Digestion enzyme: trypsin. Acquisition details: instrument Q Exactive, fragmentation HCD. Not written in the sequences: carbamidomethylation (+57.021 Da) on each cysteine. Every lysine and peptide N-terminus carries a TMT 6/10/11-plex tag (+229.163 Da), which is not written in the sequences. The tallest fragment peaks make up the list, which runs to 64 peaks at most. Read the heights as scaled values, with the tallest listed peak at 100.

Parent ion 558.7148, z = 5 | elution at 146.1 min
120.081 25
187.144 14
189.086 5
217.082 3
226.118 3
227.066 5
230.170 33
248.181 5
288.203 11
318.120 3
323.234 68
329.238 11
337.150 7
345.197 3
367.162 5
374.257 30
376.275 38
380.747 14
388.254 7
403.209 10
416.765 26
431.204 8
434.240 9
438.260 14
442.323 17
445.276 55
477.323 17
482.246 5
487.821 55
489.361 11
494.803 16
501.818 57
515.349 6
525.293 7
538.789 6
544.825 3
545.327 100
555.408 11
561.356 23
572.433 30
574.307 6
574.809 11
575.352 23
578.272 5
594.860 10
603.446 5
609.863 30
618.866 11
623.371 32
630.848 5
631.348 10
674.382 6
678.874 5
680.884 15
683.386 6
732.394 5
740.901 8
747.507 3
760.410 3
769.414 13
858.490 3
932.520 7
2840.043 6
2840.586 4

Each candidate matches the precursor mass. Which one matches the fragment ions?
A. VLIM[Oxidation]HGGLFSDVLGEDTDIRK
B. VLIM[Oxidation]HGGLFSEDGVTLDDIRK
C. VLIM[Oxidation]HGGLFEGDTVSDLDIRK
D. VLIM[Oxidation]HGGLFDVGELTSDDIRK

VLIM[Oxidation]HGGLFSEDGVTLDDIRK, option B.

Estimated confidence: fairly high, 90%
Fragment matches:
m/z 376.275: y1
m/z 323.234: y3++
m/z 380.747: y4++
m/z 438.260: y5++
m/z 494.803: y6++
m/z 545.327: y7++
m/z 594.860: y8++
m/z 623.371: y9++
m/z 680.884: y10++
m/z 329.238: b1
m/z 442.323: b2
m/z 555.408: b3
m/z 515.349: y2-NH3
m/z 858.490: y5-NH3
m/z 120.081: imm. F
m/z 230.170: whole tag